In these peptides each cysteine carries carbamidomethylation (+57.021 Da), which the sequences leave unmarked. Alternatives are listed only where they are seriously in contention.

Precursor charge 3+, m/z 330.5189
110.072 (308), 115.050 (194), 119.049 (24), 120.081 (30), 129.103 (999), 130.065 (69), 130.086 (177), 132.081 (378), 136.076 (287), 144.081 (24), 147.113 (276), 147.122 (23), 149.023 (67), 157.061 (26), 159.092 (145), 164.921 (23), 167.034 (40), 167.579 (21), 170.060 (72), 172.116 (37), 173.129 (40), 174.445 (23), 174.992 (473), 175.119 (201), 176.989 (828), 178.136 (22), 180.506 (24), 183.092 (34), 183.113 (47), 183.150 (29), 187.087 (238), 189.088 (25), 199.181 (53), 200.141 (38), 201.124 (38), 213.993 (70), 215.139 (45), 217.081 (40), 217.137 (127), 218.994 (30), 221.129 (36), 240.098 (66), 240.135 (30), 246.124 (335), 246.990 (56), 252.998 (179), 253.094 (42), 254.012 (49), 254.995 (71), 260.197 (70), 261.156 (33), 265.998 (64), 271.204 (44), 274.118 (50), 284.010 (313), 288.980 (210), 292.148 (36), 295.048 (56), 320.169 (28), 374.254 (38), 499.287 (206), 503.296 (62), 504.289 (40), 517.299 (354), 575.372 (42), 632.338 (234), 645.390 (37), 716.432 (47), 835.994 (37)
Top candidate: (+43.01)-MVAKEQIK (confidence 0.99)
Chemical formula: C42H76N12O13S | Calculated mass: 988.5376 Da | Precursor mass error: -2.7 ppm | Share of listed intensity explained: 30% | Backbone bonds with an ion: 5 of 7 | Observed mass: 988.535 Da
Peak annotations: 129.103 -> y1-H2O, 130.086 -> y1-NH3, 147.113 -> y1, 246.124 -> a2, 260.197 -> y2, 274.118 -> b2, 499.287 -> y4-H2O, 517.299 -> y4, 645.390 -> y5, 716.432 -> y6

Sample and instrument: Organism: Homo sapiens. Precursor fragmentation: HCD.